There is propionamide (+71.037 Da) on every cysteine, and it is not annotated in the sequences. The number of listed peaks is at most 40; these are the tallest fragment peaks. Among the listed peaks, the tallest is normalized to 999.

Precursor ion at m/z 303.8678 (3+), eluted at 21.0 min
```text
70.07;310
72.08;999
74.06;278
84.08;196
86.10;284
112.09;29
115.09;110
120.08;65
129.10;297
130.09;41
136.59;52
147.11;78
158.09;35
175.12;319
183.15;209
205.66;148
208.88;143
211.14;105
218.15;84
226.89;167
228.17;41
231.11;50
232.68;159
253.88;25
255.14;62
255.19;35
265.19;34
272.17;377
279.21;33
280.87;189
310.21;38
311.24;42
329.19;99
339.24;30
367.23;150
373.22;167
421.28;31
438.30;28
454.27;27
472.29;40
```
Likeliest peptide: VKPIVTPR (near certain, 98%)
Mods: none
Error: +0.9 ppm
Matched intensity: 62%
Bonds covered: 5 of 7
Taxon: Homo sapiens
Observed mass: 908.582 Da
Order not shown by the fragments: V1-K2, P3-I4
Fragment annotation:
ion	m/z
Imm-P	70.07
Imm-V	72.08
Imm-T	74.06
Imm-K-NH3	84.08
Imm-L/I	86.10
Imm-R-NH3	112.09
y(2)++	136.59
y(1)-NH3	158.09
y(1)	175.12
b(2)-NH3	211.14
b(2)	228.17
y(2)-NH3	255.14
y(2)	272.17
int PIV	310.21
int KPI	339.24
y(3)	373.22
b(4)-NH3	421.28
b(4)	438.30
y(4)-H2O	454.27
y(4)	472.29

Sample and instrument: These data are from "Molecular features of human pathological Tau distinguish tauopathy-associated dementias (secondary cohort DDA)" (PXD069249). Sample origin: Homo sapiens. Recorded for this sample: material: brain tissue, Brodmann area 39; extract: sarkosyl-insoluble fraction; clinical group: corticobasal degeneration. Digestion was done with trypsin. MS2 spectra: HCD, acquired on Q Exactive HF.